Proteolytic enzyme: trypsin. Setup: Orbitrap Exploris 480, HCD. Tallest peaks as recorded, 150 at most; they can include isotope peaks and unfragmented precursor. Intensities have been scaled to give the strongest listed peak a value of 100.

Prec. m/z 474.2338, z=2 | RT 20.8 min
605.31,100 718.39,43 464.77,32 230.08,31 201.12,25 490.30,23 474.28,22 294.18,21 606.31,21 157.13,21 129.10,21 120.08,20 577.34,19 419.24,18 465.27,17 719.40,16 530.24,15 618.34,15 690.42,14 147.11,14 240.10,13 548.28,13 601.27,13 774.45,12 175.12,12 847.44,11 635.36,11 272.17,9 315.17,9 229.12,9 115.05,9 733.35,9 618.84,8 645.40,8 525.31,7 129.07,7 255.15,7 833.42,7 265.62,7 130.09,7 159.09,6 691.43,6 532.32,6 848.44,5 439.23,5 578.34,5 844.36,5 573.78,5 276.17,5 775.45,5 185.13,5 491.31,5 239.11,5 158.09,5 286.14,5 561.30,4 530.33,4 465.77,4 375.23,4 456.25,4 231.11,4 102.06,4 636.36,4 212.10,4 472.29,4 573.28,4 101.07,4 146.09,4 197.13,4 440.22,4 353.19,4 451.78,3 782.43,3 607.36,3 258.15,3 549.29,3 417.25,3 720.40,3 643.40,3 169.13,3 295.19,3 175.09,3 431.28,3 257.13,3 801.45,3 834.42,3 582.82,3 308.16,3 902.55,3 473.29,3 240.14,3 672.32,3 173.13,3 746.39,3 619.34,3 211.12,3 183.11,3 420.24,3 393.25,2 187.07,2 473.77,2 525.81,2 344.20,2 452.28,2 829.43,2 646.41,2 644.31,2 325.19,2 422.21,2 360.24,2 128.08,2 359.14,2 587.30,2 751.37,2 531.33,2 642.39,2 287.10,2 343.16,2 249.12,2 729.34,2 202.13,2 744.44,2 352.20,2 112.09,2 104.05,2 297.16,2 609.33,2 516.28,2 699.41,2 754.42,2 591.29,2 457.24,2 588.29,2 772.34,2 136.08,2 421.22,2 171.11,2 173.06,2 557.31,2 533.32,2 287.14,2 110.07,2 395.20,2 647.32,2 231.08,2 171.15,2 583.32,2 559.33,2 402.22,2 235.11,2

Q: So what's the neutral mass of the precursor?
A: 946.453 Da, which is the difference m/z − 1.00728 multiplied by 2.

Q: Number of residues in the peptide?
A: A total of 9 residues.

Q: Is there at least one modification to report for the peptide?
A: None to report.

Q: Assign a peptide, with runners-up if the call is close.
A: GGDLGEFPR
Estimated confidence: 99%
Also possible: none in contention

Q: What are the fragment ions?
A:
102.06: imm(E)
112.09: imm(R-NH3)
115.05: b2
120.08: imm(F)
158.09: y1-NH3
175.12: y1
230.08: b3
231.08: b3+i
255.15: y2-NH3
272.17: y2
286.14: int GDL
315.17: a4
343.16: b4
419.24: y3
420.24: y3+i
548.28: y4
549.29: y4+i
587.30: y5-H2O
605.31: y5
606.31: y5+i
718.39: y6
719.40: y6+i
720.40: y6+2i
833.42: y7
834.42: y7+i
Likely also present: QQLSPVFK/2 at m/z 473.78, with y1 147.11, b2 257.13, y2 294.18, y3 393.25, b4 457.24, y4 490.30, y5 577.34, y6 690.42